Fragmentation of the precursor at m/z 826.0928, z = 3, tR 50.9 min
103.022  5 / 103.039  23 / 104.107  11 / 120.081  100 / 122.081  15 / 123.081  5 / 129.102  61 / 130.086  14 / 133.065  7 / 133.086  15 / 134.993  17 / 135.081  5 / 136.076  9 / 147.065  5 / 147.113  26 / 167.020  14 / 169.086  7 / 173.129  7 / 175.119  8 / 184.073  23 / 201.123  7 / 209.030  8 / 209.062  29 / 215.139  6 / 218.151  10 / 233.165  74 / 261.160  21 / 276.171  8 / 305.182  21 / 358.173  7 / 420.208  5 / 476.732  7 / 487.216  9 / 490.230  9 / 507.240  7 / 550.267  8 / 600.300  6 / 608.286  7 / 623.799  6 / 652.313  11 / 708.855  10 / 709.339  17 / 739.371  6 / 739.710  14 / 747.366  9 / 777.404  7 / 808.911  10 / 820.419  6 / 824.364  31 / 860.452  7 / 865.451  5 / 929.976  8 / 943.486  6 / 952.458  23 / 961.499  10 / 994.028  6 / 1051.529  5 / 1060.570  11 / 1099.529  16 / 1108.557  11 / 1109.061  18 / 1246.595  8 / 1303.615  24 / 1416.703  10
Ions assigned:
y1	147.113
y2	218.151
y3	305.182
y4	420.208
y5	507.240
y6	608.286
y7	709.339
y8	824.364
y9	952.458
y9++	476.732
y10	1099.529
y10++	550.267
y11	1246.595
y11++	623.799
y12	1303.615
y12++	652.313
y13	1416.703
y13++	708.855
y15++	808.911
y16++	865.451
y17++	929.976
y18++	994.028
y19++	1051.529
y20++	1108.557
y20+++	739.371
b2	261.160
b4	490.230
b6	747.366
b7	860.452
b8	961.499
b9	1060.570
y1-H2O	129.102
y1-NH3	130.086
y2-NH3	201.123
b3-NH3	358.173
b8-H2O	943.486
a2	233.165
prec-NH3+++	820.419
int. IT	215.139
int. FK	276.171
int. NDKE	487.216
immonium F	120.081
y20+++ iso1	739.710
y20++ iso1	1109.061
Likeliest peptide: FINDKEITVIGFFKDTTSDSAK, probability 0.99
Mods: none | Chemical formula: C112H174N26O37 | Explained intensity: 75% | Backbone bonds with an ion: 20 of 21 | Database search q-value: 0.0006 | Measured neutral mass: 2475.257 Da | Residues whose order the peaks leave open: F1-I2

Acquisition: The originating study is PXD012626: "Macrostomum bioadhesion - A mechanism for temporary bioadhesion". The specimen is from Macrostomum lignano. Sample details: strain: DV1. enzyme=trypsin. Instrument: Q Exactive, HCD.